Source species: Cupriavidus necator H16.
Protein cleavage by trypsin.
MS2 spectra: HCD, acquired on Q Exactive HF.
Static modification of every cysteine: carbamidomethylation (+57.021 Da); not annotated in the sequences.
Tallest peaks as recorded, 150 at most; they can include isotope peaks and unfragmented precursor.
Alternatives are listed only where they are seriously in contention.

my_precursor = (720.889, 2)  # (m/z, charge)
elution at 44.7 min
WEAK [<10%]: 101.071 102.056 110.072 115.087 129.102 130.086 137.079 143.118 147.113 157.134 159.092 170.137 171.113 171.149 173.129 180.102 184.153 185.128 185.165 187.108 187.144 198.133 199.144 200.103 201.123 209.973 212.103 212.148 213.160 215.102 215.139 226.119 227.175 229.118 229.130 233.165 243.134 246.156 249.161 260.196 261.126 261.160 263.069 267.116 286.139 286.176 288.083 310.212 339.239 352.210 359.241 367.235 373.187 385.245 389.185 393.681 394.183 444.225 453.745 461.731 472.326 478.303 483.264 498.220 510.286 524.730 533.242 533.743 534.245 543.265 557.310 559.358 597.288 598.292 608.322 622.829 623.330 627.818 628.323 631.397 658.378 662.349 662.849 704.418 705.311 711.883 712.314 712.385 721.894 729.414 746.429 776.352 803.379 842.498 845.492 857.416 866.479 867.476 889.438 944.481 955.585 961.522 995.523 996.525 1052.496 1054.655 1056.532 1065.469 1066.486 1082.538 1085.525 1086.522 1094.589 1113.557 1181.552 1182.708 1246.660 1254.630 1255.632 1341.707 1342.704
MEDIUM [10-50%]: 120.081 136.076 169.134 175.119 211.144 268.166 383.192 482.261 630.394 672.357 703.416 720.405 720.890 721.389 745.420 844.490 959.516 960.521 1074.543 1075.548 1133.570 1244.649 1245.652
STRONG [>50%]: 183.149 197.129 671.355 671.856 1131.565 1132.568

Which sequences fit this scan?
1. VPIGN[Deamidated]DVDASIIAR 99%

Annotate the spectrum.
1131.565 -> y11 | 671.355 -> y13++ | 197.129 -> b2 | 671.856 -> y13++ iso1 | 1132.568 -> y11 iso1 | 183.149 -> internal-PI-CO | 720.890 -> precursor++ | 1244.649 -> y12 | 721.389 -> precursor++ iso1 | 169.134 -> a2 | 959.516 -> y9 | 211.144 -> internal-PI | 1074.543 -> y10 | 1245.652 -> y12 iso1 | 844.490 -> y8 | 630.394 -> y6 | 745.420 -> y7 | 383.192 -> internal-PIGN[Deamidated] | 175.119 -> y1 | 672.357 -> y13++ iso2 | 960.521 -> y9 iso1 | 268.166 -> internal-PIG | 482.261 -> b5 | 1075.548 -> y10 iso1 | 1133.570 -> y11 iso2 | 721.894 -> precursor++ iso2 | 310.212 -> b3 | 367.235 -> b4 | 597.288 -> b6 | 845.492 -> y8 iso1 | 498.220 -> internal-PIGN[Deamidated]D | 173.129 -> internal-SI-CO | 246.156 -> y2 | 631.397 -> y6 iso1 | 201.123 -> internal-SI | 359.241 -> y3 | 662.349 -> y13-H2O++ | 1341.707 -> y13 | 198.133 -> b2 iso1 | 184.153 -> internal-PI-CO iso1 | 623.330 -> y12++ iso1 | 622.829 -> y12++ | 157.134 -> internal-IA-CO | 1246.660 -> y12 iso2 | 746.429 -> y7 iso1 | 559.358 -> y5 | 187.108 -> internal-DV-CO | 1342.704 -> y13 iso1 | 171.113 -> internal-IG | 143.118 -> internal-IG-CO | 170.137 -> a2 iso1 | 185.128 -> internal-IA | 1113.557 -> y11-H2O | 711.883 -> precursor-H2O++ | 662.849 -> y13-H2O++ iso1 | 483.264 -> b5 iso1 | 1056.532 -> y10-H2O | 385.245 -> internal-ASII | 212.148 -> internal-PI iso1 | 288.083 -> internal-GN[Deamidated]D | 598.292 -> b6 iso1 | 339.239 -> a4 | 215.102 -> internal-DV | 712.385 -> precursor-H2O++ iso1 | 961.522 -> y9 iso2 | 472.326 -> y4 | 229.130 -> y2-NH3 | 227.175 -> internal-II | 1082.538 -> b11 | 286.139 -> internal-IGN[Deamidated]

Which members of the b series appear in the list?
b2, b3, b4, b5, b6 and b11.

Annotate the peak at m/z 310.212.
The identity of the m/z 310.212 peak is b3: the first 3 residues (VPI), charge 1+.